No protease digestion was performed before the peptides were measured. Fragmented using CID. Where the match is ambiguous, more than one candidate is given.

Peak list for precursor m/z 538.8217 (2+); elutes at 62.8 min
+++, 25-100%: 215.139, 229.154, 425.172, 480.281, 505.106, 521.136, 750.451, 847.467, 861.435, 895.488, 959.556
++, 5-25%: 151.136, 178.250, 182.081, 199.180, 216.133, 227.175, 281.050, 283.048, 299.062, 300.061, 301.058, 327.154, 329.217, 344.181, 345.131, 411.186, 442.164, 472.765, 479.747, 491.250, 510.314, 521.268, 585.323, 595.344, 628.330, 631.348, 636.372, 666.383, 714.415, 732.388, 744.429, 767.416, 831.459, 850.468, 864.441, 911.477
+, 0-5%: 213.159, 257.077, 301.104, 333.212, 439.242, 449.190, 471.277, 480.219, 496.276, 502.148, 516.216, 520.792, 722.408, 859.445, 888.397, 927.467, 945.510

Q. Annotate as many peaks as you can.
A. 199.180 a2, 215.139 y4-NH3²⁺, 227.175 b2, 229.154 y2-NH3, 329.217 LSK internal, 333.212 y3, 471.277 b8-H2O²⁺, 480.281 b8²⁺, 631.348 b5, 722.408 y6, 744.429 b6, 831.459 b7, 850.468 y7, 959.556 b8

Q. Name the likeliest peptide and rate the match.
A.
- IIQEFLSKV 99%
Likely also present: KLDDIFEPV [z=2] - 344.181 y3, 491.250 y4, 585.323 b5, 732.388 b6, 861.435 b7